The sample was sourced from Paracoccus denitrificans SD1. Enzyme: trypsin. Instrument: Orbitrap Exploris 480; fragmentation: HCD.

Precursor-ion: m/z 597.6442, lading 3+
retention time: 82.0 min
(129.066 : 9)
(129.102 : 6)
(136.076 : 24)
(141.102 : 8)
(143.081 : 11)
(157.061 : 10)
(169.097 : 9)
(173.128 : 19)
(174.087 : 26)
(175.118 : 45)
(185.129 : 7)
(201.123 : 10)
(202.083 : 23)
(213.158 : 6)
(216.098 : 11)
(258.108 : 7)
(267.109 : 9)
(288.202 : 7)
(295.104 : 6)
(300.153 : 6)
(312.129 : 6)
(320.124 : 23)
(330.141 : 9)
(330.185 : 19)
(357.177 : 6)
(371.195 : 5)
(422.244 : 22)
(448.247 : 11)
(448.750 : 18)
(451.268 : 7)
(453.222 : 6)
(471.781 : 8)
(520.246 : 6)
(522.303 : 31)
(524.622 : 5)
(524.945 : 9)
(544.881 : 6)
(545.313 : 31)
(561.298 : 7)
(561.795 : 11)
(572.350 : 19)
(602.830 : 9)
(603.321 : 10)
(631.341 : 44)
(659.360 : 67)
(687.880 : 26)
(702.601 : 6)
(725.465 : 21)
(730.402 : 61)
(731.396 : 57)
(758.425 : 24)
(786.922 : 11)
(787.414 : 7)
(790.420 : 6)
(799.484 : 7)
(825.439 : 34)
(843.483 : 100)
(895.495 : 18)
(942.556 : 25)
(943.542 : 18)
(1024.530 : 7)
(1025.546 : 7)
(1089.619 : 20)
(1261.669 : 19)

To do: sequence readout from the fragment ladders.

In neutral form, the 3+ precursor at m/z 597.6442 has a mass of 1789.911 Da.

y-ion ladder, read starting at the C-terminus, from H2O plus a proton (19.018):
y1 175.118: +156.100 = R
y2 288.202: +113.084 = L/I
y3 451.268: +163.066 = Y
y4 522.303: +71.035 = A
y5 659.360: +137.057 = H
y6 730.402: +71.042 = A
y7 843.483: +113.081 = L/I
y8 942.556: +99.073 = V
y9 1089.619: +147.063 = F
y11 1261.669: +172.050 = a mass that would fit D + G
Final y -> MH+: 529.25 = residues left unassigned

b series, read from the N-terminus, beginning at a proton (1.007):
b2 202.083: +201.076 = a mass that would fit N + S
b3 330.141: +128.058 = Q

Between the cleavages of b 330.141 and y 1261.669, by the precursor mass: 200.12 = a mass that would fit L/I + S, or T + V

Putting the steps together: (201.076 Da)Q(200.12 Da)(172.050 Da)FVLAHAYLR. This is not a full sequence. L = Leu or Ile.

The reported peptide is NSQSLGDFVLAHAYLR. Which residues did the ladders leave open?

NS weighs 201.075, for the gap of 201.076.
SL weighs 200.116, for the gap of 200.12.
GD weighs 172.048, for the gap of 172.050.
The peptide's calculated mass is 1789.911 Da.

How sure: confident
Fragment annotation: 175.118 [y1], 288.202 [y2], 451.268 [y3], 522.303 [y4], 659.360 [y5], 330.185 [y5^2], 730.402 [y6], 843.483 [y7], 422.244 [y7^2], 942.556 [y8], 471.781 [y8^2], 1089.619 [y9], 545.313 [y9^2], 602.830 [y10^2], 1261.669 [y11], 631.341 [y11^2], 687.880 [y12^2], 731.396 [y13^2], 202.083 [b2], 330.141 [b3], 786.922 [y14-NH3^2], 312.129 [b3-H2O], 174.087 [a2], 173.128 [SL-CO internal], 185.129 [LA internal], 201.123 [SL internal], 213.158 [VL internal], 216.098 [SQ internal], 320.124 [GDF internal], 136.076 [immonium Y]